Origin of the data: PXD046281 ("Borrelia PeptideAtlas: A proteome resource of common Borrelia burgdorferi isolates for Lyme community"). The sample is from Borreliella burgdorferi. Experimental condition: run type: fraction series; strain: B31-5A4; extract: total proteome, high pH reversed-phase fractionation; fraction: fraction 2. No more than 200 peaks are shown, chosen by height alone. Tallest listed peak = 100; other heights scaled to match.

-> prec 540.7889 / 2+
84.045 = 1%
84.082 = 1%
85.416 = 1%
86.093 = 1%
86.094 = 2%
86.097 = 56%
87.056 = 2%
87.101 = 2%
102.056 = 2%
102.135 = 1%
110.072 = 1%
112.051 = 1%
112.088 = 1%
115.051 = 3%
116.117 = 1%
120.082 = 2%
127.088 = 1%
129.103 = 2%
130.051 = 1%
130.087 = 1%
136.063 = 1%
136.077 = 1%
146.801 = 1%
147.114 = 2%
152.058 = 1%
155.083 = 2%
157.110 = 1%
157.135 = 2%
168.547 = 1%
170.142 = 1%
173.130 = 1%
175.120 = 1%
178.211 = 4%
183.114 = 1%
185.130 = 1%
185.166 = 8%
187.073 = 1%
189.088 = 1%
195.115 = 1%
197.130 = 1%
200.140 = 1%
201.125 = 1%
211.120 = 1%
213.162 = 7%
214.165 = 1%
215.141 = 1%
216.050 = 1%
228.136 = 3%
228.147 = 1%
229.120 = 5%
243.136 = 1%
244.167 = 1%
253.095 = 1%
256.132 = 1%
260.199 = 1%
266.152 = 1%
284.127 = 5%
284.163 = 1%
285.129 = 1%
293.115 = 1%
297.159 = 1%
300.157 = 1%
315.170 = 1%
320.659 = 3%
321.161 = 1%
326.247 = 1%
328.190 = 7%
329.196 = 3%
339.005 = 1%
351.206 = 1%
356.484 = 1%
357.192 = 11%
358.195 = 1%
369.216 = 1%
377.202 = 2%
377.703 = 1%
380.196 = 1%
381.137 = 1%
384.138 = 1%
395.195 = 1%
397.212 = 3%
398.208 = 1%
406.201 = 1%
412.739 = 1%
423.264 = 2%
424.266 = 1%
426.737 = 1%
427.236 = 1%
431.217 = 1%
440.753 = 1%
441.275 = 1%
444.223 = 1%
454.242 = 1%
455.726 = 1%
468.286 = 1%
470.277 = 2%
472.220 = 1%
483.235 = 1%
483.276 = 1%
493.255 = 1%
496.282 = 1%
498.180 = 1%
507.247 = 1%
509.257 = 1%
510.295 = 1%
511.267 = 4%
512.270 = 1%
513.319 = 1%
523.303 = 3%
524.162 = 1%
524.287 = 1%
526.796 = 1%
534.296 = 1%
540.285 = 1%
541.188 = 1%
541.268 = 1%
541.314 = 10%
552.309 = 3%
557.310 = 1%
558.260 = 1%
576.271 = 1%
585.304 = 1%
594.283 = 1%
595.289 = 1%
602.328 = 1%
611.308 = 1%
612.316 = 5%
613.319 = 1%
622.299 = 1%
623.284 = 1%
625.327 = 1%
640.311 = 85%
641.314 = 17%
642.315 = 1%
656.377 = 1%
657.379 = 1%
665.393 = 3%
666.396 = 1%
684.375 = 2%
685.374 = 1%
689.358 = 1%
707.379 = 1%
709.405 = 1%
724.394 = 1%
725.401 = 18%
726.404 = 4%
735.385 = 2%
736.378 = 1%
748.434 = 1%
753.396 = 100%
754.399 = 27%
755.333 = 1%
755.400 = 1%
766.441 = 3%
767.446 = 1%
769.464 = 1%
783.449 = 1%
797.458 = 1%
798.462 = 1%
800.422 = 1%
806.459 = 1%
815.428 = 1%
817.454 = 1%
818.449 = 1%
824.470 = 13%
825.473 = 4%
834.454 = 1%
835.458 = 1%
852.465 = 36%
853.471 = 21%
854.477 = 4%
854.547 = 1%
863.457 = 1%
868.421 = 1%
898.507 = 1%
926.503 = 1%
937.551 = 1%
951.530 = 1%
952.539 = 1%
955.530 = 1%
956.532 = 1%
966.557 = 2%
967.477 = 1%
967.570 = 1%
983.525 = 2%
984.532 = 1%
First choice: DIVLVS(ph)LNK 90%
Mods: phosphorylation on S6; Formula: C45H82N11O17P; Calculated mass: 1079.5628 Da; Mass error: +0.4 ppm; Intensity explained: 69%; Backbone bonds with an ion: 5 of 8; Neutral mass: 1079.563 Da; Order not fixed by the main ion series: V5-N8
Labelled peaks:
y1 147.11
y5 640.31
y5 2+ 320.66
y6 753.40
y6 2+ 377.20
y7 852.47
y7 2+ 426.74
y8 2+ 483.28
b2 229.12
b3 328.19
b4 441.28
y1-H2O 129.10
y1-NH3 130.09
y5-H2O 622.30
y5-NH3 623.28
y6-H2O 735.39
y7-H2O 834.45
b4-H2O 423.26
a2 201.13
int(IV-CO) 185.17
int(LN-CO) 200.14
int(IV) 213.16
int(LN) 228.14
int(IVL) 326.25
immonium K-NH3 84.08
immonium L/I 86.10
immonium N 87.06
immonium L/I isotope 87.10
int(IV) isotope 214.17
y5 2+ isotope 321.16
b3 isotope 329.20
y6 2+ isotope 377.70
b4-H2O isotope 424.27
y7 2+ isotope 427.24
y5 isotope 641.31
y5 2nd isotope 642.32
y6-H2O isotope 736.38
y6 isotope 754.40
y6 2nd isotope 755.40
y7-H2O isotope 835.46
y7 isotope 853.47
y7 2nd isotope 854.48